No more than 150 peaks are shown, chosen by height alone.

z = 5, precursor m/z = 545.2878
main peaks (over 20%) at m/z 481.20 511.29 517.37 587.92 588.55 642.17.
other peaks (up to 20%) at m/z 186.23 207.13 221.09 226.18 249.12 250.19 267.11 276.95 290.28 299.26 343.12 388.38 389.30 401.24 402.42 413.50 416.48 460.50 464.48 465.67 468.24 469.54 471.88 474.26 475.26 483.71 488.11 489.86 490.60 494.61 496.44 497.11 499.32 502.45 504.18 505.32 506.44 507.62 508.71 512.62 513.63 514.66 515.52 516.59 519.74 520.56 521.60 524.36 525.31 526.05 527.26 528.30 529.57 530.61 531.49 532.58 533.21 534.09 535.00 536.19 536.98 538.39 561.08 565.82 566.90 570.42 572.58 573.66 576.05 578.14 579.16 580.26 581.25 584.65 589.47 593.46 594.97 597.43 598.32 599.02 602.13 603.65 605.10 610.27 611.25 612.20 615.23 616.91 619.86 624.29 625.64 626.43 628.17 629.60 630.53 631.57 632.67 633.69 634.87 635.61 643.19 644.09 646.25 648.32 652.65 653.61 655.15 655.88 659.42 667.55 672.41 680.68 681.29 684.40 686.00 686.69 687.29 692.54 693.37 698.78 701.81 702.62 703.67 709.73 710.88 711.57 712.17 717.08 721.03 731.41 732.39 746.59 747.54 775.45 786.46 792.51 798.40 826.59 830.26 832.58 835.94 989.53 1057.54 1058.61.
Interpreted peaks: 388.38: y4, 517.37: y5, 630.53: y6, 731.41: y7, 1057.54: y10, 529.57: y10 2+, 642.17: y12 2+, 631.57: y17 3+, 709.73: y19 3+, 597.43: b6, 587.92: b11 2+, 652.65: b12 2+, 471.88: b9-H2O 2+ or y9-H2O 2+, 588.55: y16 3+ or b16 3+, 732.39: y7 isotope, 1058.61: y10 isotope
Sequence: GKKGPESFEVDEHPKPQTTLEGLAK [0.99]
Modifications: none | Chemical formula: C120H192N32O40 | Precursor error: +1.9 ppm | Share of listed intensity explained: 39% | Backbone bonds with an ion: 10 of 24 | Order taken from the database: G1-E6, S7-F8, E9-D11, P14-K15, P16-T18, G22-K25

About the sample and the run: Sample origin: Magallana gigas. Recorded for this sample: material: gill mitochondria. Digestion protease: trypsin. Precursors were fragmented using CID. Fragment masses are of low resolution, good to about 0.5 m/z.